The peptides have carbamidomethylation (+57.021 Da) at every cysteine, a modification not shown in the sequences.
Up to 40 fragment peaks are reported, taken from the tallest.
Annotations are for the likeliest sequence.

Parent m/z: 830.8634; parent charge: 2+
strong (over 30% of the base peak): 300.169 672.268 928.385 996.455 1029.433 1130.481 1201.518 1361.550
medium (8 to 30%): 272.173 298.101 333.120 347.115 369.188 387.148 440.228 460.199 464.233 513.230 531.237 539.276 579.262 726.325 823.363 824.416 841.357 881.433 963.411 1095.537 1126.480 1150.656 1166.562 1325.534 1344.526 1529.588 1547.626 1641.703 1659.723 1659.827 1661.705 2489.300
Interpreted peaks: 464.233 is y4 | 579.262 is y5 +D | 726.325 is y6 +F | 841.357 is y7 +D | 928.385 is y8 +S | 1029.433 is y9 +T | 1130.481 is y10 +T | 1201.518 is y11 +A | 1361.550 is y12 +C | 1547.626 is y13 +W | 300.169 is b2 +LW | 460.199 is b3 +C | 531.237 is b4 +A | 1344.526 is y12-NH3 | 672.268 is y12-H2O++ | 513.230 is b4-H2O | 272.173 is a2 | 333.120 is internal CAT | 347.115 is internal WC
Possible sequences: {"LWCATTSDFDTDTK": 0.99}
PTMs: only the fixed ones
Monoisotopic mass: 1659.7087 Da
Precursor error: +2.2 ppm
Share of listed intensity explained: 66%
Bond coverage: 10 of 13
From protein: Matrix metalloproteinase-9 (MMP9, B5X4C7)
Order taken from the database: T11-K14

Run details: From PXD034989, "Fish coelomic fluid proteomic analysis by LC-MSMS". Proteins were cut into peptides with trypsin. Acquired on timsTOF Pro.